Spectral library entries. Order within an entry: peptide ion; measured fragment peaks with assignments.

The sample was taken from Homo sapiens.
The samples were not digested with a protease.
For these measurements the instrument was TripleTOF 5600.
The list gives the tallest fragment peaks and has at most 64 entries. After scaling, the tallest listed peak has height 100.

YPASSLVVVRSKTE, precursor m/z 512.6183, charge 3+
136.075|31 = Y immonium
136.080|23
155.082|15
203.108|11
259.120|15
261.127|14 = b2+
267.128|12
401.172|12
458.266|38 = y13+++
537.825|19
570.376|12
575.305|17
631.393|13
638.354|13
638.374|20 = y12++
638.382|29
667.858|23
667.865|39
686.872|18
691.337|13
773.481|20
800.446|10
800.476|15 = y7-H2O+
800.494|10
803.480|20
803.503|13
818.456|24
818.468|38 = y7+
818.488|14
818.496|13
818.512|20
890.151|14
915.575|14
916.545|10
917.538|25 = y8+
917.570|17
937.553|10
1023.461|43
1023.600|21
1023.618|18
1030.629|11 = y9+
1117.657|11 = y10+
1127.593|13
1145.700|11
1197.549|13
1203.648|21
1203.680|26
1204.669|39 = y11+
1272.639|11
1275.701|26
1306.566|11
1316.728|14
1334.686|13
1334.745|19
1362.666|21
1372.758|43 = y13+
1437.710|14
1534.791|100
1534.819|84
1534.866|68
1738.734|12
1779.813|10
2749.715|15
3370.107|11
Confidence in the match: 99%